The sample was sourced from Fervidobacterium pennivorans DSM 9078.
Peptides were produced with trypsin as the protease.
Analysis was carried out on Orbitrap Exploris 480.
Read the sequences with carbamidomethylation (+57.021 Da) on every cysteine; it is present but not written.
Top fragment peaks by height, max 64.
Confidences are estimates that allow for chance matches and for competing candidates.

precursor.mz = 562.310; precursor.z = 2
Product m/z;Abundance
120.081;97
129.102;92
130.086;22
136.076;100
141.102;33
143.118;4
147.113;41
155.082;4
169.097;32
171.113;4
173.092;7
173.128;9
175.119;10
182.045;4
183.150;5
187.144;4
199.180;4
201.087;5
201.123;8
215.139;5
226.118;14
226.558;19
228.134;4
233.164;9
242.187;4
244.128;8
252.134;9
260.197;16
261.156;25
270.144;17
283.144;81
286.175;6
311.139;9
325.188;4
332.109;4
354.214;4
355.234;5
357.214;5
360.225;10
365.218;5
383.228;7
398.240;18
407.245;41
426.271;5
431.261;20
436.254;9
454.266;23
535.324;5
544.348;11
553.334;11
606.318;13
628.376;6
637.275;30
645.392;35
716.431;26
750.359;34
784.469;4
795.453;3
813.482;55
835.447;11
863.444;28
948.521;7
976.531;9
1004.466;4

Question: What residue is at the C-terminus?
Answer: Lysine, i.e. K.

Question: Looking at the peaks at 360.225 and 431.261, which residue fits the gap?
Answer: That is a gap of 71.036, so it matches alanine (A) (residue mass 71.037).

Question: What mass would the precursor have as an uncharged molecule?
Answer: In daltons, 1122.605, from (m/z − 1.00728) × 2.

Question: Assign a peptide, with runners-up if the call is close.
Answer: FYPATIAVNK (very strong)

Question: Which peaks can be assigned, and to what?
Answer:
- y1, 147.113
- y2, 261.156
- y3, 360.225
- y4, 431.261
- y5, 544.348
- y6, 645.392
- y7, 716.431
- y8, 813.482
- y8++, 407.245
- b2, 311.139
- y1-H2O, 129.102
- y1-NH3, 130.086
- y2-NH3, 244.128
- y8-H2O++, 398.240
- a2, 283.144
- int. PA-CO, 141.102
- int. AV-CO, 143.118
- int. AT-H2O, 155.082
- int. PA, 169.097
- int. AV, 171.113
- int. AT, 173.092
- int. TI-CO, 187.144
- int. TI, 215.139
- int. PAT-H2O, 252.134
- int. PAT, 270.144
- int. ATI, 286.175
- int. ATIA, 357.214
- int. PATI, 383.228
- int. PATIA, 454.266
- int. PATIAV, 553.334
- F immonium, 120.081
- Y immonium, 136.076

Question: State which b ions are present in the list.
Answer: b2.